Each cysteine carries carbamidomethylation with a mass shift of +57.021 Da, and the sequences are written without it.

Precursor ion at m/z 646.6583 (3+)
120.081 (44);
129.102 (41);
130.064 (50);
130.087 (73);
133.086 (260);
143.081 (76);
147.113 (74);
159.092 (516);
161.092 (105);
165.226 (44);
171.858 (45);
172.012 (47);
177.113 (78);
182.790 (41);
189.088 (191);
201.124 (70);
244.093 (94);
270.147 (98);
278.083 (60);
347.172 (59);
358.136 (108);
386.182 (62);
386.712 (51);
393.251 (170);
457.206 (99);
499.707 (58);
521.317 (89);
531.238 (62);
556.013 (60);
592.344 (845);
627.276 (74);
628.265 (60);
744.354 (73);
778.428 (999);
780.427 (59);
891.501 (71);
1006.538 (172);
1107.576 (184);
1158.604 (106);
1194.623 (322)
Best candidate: STVDQNVSTDLWAQFVK
Probability correct: 99%
Modifications: none
Theoretical neutral mass: 1936.9531 Da
Matched intensity: 82%
Bond coverage: 11 of 16
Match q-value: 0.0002
Species: Trichoplusia ni
Annotated peaks:
- imm(F), 120.081
- y1-H2O, 129.102
- y1-NH3, 130.087
- y1, 147.113
- imm(W), 159.092
- a2, 161.092
- b2, 189.088
- TV internal, 201.124
- DQ internal, 244.093
- b3-H2O, 270.147
- AQF internal, 347.172
- DQN internal, 358.136
- WAQ internal, 386.182
- y3, 393.251
- VDQN internal, 457.206
- y4, 521.317
- b5, 531.238
- y5, 592.344
- b6-H2O, 627.276
- b6-NH3, 628.265
- b7, 744.354
- y6, 778.428
- y7, 891.501
- y8, 1006.538
- y9, 1107.576
- y10, 1194.623

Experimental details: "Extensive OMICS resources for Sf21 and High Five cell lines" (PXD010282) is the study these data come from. Organisms in this study: Spodoptera frugiperda and Trichoplusia ni. Sample details: strain: High Five; material: cells; extract: tryptic peptides, high pH reversed-phase prefractionated; method: MaxQuant Andromeda peak list, HCD FTMS. The protease here was trypsin. The peak lists were processed by MaxQuant, which moves fragments of known charge to their 1+ m/z.